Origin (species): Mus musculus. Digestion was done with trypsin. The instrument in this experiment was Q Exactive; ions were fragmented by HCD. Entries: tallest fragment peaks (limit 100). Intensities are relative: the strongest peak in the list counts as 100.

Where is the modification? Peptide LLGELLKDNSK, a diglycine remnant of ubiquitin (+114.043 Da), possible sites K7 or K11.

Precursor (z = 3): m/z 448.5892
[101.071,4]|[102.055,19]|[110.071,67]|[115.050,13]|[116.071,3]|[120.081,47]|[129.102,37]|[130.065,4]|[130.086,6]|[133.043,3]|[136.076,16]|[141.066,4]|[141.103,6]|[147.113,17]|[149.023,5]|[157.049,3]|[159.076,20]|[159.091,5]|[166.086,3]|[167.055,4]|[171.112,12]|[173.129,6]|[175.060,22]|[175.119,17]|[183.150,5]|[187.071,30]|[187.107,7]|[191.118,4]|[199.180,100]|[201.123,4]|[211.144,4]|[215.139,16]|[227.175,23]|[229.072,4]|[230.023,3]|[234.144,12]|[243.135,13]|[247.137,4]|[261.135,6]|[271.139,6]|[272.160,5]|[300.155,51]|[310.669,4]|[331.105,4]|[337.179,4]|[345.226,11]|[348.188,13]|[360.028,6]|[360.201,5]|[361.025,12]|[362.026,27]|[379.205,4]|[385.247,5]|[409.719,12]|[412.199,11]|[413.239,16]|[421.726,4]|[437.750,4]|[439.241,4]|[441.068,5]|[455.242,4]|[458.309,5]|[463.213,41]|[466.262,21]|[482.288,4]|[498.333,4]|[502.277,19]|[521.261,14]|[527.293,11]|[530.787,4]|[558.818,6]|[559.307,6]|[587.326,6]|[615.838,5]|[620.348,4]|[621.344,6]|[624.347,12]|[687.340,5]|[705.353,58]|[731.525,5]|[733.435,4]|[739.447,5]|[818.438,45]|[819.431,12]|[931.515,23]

With the modification at K7, the peptide reads LLGELLK[GG]DNSK. Take y(1)+ at 147.113, y(2)+ at 234.144 and y(4)+ at 463.213: this evidence fits K7 and not K11.

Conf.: secure, 99%
What each peak is: 147.113 is y(1)+ +K; 234.144 is y(2)+ +S; 348.188 is y(3)+ +N; 463.213 is y(4)+ +D; 705.353 is y(5)+ +K[GG]; 818.438 is y(6)+ +L; 409.719 is y(6)++; 931.515 is y(7)+ +L; 466.262 is y(7)++; 530.787 is y(8)++ +E; 615.838 is y(10)++ +LG; 227.175 is b(2)+ +LL; 413.239 is b(4)+ +GE; 129.102 is y(1)-H2O+; 130.086 is y(1)-NH3+; 166.086 is y(3)-NH3++; 687.340 is y(5)-H2O+; 199.180 is a(2)+; 385.247 is a(4)+; 300.155 is internal-LGE; 102.055 is E immonium